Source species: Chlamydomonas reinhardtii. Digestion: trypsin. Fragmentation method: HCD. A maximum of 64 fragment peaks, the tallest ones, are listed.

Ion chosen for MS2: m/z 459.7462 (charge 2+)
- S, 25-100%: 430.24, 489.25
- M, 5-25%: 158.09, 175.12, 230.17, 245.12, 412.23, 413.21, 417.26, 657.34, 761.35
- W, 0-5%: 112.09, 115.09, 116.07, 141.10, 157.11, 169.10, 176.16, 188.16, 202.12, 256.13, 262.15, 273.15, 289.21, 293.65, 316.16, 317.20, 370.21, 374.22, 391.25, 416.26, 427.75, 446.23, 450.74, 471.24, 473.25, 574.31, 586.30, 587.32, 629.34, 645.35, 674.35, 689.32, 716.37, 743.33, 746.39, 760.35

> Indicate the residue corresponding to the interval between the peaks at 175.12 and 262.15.
The gap amounts to 87.03; the matching residue is serine (S) at residue mass 87.03.

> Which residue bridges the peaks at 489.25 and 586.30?
A difference of 97.05 is observed; it matches proline (P), residue mass 97.05.

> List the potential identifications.
(tmt)-SGDPASR
ID confidence: 99%

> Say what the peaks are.
112.09: imm R-NH3, 141.10: internal PA-CO, 157.11: y1-H2O, 158.09: y1-NH3, 169.10: internal PA, 175.12: y1, 230.17: whole tag, 245.12: y2-NH3, 256.13: internal PAS, 262.15: y2, 289.21: a1, 316.16: y3-NH3, 317.20: b1, 374.22: b2, 412.23: y4-H2O, 413.21: y4-NH3, 430.24: y4, 450.74: p-H2O^2, 471.24: b3-H2O, 489.25: b3, 586.30: b4, 629.34: a5, 657.34: b5

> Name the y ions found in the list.
y1, y2 and y4.

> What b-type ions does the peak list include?
b1, b2, b3, b4 and b5.